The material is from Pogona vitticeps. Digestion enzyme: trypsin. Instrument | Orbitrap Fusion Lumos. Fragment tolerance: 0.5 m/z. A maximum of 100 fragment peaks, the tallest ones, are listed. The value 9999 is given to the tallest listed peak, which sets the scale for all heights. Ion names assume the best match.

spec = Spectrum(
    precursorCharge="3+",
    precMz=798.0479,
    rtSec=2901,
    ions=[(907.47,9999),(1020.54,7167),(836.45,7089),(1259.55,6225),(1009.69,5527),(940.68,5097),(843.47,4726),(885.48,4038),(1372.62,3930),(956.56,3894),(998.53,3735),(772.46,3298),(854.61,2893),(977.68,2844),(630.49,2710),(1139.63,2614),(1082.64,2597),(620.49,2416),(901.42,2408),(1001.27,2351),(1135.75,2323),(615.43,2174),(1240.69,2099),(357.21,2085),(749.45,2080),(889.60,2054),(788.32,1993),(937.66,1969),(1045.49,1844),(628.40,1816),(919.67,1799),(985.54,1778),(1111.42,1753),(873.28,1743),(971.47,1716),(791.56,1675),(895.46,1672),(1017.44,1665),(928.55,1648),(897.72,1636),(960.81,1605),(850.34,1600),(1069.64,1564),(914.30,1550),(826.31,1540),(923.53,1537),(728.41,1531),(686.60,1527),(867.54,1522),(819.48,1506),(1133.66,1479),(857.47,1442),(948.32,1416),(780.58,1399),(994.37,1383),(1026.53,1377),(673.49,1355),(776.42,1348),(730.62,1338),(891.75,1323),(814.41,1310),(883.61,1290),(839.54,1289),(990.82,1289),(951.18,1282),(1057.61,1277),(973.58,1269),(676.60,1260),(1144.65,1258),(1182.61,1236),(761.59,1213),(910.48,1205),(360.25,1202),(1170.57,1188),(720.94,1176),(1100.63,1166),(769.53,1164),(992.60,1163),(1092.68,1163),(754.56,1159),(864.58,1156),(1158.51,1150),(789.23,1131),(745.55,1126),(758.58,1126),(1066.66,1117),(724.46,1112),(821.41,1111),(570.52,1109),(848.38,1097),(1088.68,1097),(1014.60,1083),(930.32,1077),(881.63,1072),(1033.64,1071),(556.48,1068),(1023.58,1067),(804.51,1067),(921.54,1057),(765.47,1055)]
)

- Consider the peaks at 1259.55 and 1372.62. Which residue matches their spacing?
  The gap amounts to 113.07; the matching residue is leucine or isoleucine (L/I) at residue mass 113.08.

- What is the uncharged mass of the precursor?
  Neutral mass: 2391.122 Da; formula: (m/z − 1.00728) × 3.

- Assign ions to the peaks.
  y3 360.25; y5 620.49; y6 749.45; y7 836.45; y8 907.47; y9 1020.54; y10 1133.66; y18^2 1009.69; b11 1259.55; b11^2 630.49; b12 1372.62; b19^2 1045.49; b3-18 357.21; b10-18 1170.57

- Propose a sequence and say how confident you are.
  ITC(+57.02)PPEKDSC(+57.02)AIIASEM(+15.99)LGQR - firm, 99%

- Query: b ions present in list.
  b11, b12 and b19.

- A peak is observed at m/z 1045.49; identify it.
  The signal at m/z 1045.49 is annotated b19^2: the first 19 residues (ITCPPEKDSCAIIASEMLG), charge 2+.

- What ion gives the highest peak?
  Peak m/z 907.47 -> y8: the last 8 residues (ASEMLGQR), charge 1+.

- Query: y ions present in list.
  y3, y5, y6, y7, y8, y9, y10 and y18.